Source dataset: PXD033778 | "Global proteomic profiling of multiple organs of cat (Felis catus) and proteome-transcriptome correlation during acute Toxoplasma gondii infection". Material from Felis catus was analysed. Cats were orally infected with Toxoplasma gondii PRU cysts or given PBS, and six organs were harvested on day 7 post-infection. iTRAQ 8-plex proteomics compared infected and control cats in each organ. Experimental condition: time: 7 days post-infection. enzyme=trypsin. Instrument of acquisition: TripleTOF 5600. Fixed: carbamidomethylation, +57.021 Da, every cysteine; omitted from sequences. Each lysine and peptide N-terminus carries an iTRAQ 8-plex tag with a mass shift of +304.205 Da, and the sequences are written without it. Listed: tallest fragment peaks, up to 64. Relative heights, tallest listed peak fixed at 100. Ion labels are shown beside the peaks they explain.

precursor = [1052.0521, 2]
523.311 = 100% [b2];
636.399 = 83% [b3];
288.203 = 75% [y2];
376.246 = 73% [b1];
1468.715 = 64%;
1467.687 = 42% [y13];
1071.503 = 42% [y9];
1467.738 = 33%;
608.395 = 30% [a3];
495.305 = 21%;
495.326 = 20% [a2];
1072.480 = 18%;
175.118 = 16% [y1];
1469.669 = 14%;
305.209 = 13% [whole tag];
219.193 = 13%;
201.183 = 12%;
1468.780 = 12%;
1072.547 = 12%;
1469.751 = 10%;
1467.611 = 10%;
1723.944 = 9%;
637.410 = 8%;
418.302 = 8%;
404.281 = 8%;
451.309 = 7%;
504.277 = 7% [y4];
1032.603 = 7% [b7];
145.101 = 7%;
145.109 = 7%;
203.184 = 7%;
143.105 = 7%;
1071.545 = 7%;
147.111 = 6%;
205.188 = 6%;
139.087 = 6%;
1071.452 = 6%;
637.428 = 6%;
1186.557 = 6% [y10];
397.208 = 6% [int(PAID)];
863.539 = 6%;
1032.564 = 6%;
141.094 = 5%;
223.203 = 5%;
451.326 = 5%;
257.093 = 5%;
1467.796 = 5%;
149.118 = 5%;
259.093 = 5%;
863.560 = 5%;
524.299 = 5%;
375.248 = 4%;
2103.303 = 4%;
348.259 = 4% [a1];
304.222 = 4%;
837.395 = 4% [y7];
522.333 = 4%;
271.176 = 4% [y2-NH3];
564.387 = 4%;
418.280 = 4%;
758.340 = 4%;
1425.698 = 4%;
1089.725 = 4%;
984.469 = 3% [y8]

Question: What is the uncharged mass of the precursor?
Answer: 2102.090 Da, calculated as (m/z − 1.00728) × 2.

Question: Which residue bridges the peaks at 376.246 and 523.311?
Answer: They sit 147.065 apart, and that matches phenylalanine (F) (residue mass 147.068).

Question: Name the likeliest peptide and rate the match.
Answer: AFIPAIDSFGFETDLR
Estimated confidence: near certain, 99%

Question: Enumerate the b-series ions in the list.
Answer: b1, b2, b3 and b7.

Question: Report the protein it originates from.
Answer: 116 kDa U5 small nuclear ribonucleoprotein component (EFTUD2, A0ABI7WSW4), residues 882 to 897.

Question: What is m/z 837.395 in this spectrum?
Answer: The ion y7 gives the peak at m/z 837.395; it corresponds to the last 7 residues (GFETDLR), charge 1+.

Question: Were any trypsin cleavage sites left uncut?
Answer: Zero missed sites.